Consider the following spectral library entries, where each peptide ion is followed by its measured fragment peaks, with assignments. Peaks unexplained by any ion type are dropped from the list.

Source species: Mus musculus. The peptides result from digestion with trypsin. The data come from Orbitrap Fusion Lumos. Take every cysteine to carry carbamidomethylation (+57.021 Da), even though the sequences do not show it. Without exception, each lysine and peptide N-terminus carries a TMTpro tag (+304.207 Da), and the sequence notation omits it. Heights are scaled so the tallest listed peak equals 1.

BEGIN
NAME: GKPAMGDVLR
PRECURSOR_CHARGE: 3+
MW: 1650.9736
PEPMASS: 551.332
158.0921(0.11) [y1-NH3+];
175.1187(0.67) [y1+];
271.1758(0.13) [y2-NH3+];
305.2142(0.25) [tag ion];
387.2711(1.00) [y3+];
472.1863(0.16) [PAMGD internal];
559.3193(0.09) [y5+];
794.5377(0.14) [b2+];
841.4240(0.10) [y8-NH3+];
858.4489(0.65) [y8+];
962.6274(0.15) [b4+];
1265.7159(0.71) [b7+];
1651.9810(0.41) [precursor+]
END
Chance of being right: 0.99

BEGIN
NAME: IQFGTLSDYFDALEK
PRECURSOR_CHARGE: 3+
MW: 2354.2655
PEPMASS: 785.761
120.0803(0.43) [Imm-F];
136.0752(0.45) [Imm-Y];
305.2137(0.28) [tag ion];
418.2975(0.45) [b1+];
451.3190(1.00) [y1+];
546.3560(0.33) [b2+];
580.3611(0.47) [y2+];
693.4252(0.11) [b3+];
693.4426(0.13) [y3+];
750.4454(0.18) [b4+];
764.4821(0.10) [y4+];
833.4802(0.35) [b5-H2O+];
851.4923(0.33) [b5+];
964.5766(0.14) [b6+];
1166.6349(0.33) [b8+]
END
Chance of being right: 0.99

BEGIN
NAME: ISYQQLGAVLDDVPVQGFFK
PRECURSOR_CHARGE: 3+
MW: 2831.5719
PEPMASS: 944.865
120.0803(0.45) [Imm-F];
136.0752(0.38) [Imm-Y];
169.1330(0.26) [VP-CO internal];
197.1279(0.21) [VP internal];
228.1335(0.12) [VQ internal];
242.1493(0.11) [QL internal];
305.2136(0.32) [tag ion];
325.1860(0.11) [PVQ internal];
344.1442(0.14) [LDD internal];
390.3020(0.12) [a1+];
418.2975(0.55) [b1+];
451.3190(1.00) [y1+];
505.3297(0.35) [b2+];
598.3875(0.49) [y2+];
650.3821(0.12) [b3-H2O+];
668.3919(0.29) [b3+];
745.4559(0.14) [y3+];
796.4506(0.88) [b4+];
802.4760(0.50) [y4+];
913.5065(0.18) [y5-NH3+];
924.5082(0.60) [b5+];
930.5336(0.14) [y5+];
1037.5916(0.28) [b6+];
1094.6134(0.79) [b7+];
1126.6544(0.66) [y7+];
1165.6508(0.44) [b8+]
END
Chance of being right: 0.99

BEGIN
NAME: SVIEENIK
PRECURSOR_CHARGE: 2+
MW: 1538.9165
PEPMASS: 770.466
305.2140(0.52) [tag ion];
364.2511(0.14) [a1+];
392.2460(0.65) [b1+];
451.3193(1.00) [y1+];
463.3193(0.19) [a2+];
491.3138(0.59) [b2+];
564.4030(0.14) [y2+];
604.3979(0.38) [b3+];
678.4459(0.16) [y3+];
733.4404(0.31) [b4+];
807.4880(0.14) [y4+];
862.4827(0.27) [b5+];
936.5302(0.14) [y5+];
976.5251(0.36) [b6+]
END
Chance of being right: 0.99

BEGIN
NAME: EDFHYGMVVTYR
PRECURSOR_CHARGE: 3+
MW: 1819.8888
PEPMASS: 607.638
110.0710(1.00) [Imm-H];
120.0805(0.23) [Imm-F];
136.0754(0.32) [Imm-Y];
175.1186(0.69) [y1+];
305.2140(0.39) [tag ion];
417.2088(0.14) [b4++];
527.2513(0.12) [b6++];
549.2834(0.94) [b2+];
668.3566(0.27) [a3+];
696.3514(0.76) [b3+];
825.4276(0.72) [y7+];
988.4898(0.77) [y8+]
END
Chance of being right: 0.99